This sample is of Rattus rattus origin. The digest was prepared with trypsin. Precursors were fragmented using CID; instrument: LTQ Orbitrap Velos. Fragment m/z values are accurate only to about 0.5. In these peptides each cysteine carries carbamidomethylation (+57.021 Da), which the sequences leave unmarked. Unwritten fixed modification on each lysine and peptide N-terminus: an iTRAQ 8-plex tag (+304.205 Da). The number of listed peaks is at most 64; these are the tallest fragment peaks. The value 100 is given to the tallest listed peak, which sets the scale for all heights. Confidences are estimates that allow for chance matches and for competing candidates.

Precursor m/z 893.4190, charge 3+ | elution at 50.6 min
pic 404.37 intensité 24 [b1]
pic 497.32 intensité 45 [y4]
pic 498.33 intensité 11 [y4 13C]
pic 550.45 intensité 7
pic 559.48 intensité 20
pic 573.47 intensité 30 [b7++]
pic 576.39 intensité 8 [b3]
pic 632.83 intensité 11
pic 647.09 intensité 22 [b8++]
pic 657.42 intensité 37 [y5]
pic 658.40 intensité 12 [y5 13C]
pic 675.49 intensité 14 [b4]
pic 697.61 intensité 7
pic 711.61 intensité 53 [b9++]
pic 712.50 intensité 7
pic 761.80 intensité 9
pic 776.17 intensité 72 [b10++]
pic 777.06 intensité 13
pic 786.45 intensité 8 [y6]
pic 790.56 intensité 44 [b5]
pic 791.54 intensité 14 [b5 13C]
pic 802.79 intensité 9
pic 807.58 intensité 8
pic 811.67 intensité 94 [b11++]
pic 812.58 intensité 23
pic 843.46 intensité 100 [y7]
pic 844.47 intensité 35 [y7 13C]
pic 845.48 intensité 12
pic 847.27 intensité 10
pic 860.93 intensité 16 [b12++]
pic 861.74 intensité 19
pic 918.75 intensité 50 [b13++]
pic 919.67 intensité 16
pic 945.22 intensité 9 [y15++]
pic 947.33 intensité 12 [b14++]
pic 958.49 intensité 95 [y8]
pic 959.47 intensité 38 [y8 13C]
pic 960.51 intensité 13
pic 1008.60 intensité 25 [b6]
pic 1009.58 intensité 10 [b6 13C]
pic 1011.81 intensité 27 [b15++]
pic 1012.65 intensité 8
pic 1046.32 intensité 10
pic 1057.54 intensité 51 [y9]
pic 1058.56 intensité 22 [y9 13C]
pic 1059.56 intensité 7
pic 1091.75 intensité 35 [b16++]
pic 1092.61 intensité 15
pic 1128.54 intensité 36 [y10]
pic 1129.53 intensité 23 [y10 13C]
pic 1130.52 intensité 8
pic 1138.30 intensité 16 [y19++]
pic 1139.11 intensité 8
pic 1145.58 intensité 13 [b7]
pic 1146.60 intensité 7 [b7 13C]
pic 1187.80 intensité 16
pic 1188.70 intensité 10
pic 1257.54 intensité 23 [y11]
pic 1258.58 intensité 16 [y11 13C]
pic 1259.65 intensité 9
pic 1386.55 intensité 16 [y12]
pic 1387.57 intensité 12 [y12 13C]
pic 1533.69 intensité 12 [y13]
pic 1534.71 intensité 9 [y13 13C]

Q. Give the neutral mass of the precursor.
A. Subtract 1.00728 from the m/z and multiply the result by 3: 2677.235 Da.

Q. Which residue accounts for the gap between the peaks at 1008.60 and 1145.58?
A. Gap of 136.98 observed, consistent with residue mass 137.06 for histidine (H).

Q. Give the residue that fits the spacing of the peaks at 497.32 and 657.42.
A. A difference of 160.10 is observed; it matches cysteine (C) with carbamidomethylation, residue mass 160.03.

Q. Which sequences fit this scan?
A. VTAVDW[Dioxidation]HFEEAVDGECPPQR
How sure: 90%

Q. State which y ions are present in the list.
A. y4, y5, y6, y7, y8, y9, y10, y11, y12, y13, y15 and y19.

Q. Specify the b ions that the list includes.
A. b1, b3, b4, b5, b6, b7, b8, b9, b10, b11, b12, b13, b14, b15 and b16.

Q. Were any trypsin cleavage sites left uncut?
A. None present.

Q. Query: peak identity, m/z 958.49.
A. m/z 958.49 is identified as y8, representing the last 8 residues (DGECPPQR), charge 1+.